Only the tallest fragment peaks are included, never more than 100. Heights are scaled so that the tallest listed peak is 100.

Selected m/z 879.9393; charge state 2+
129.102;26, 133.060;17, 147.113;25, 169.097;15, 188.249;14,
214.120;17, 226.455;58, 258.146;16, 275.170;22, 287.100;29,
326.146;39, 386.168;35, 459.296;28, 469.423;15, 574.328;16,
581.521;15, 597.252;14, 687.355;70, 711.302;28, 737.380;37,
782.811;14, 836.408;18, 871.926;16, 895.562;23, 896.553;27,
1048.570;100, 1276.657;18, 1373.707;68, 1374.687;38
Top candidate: VGGGDPGGNPTLYDAIQK (firm)
Mods: none; Intensity explained: 69%; Backbone bonds with an ion: 10 of 17; Stretches of unproven order: V1-G3, G4-D5, P10-L12, A15-I16
Ion assignments: 1048.57 is y9, 687.36 is y13++, 1373.71 is y13, 326.15 is PGGN internal, 737.38 is y6, 386.17 is b5, 287.10 is GGGD internal, 711.30 is b9, 459.30 is y4, 129.10 is a2, 147.11 is y1, 275.17 is y2, 1276.66 is y12, 214.12 is b3, 574.33 is y5, 258.15 is y2-NH3, 597.25 is b8

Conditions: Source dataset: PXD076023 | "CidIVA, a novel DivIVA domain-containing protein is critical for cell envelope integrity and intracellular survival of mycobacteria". Recorded for this sample: organism: Mycobacterium smegmatis; material: cell lysate immunoprecipitate; treatment: anti-FLAG pull-down; time: 12 h growth. The peptides result from digestion with trypsin. Recorded with HCD fragmentation (instrument: orbitrap).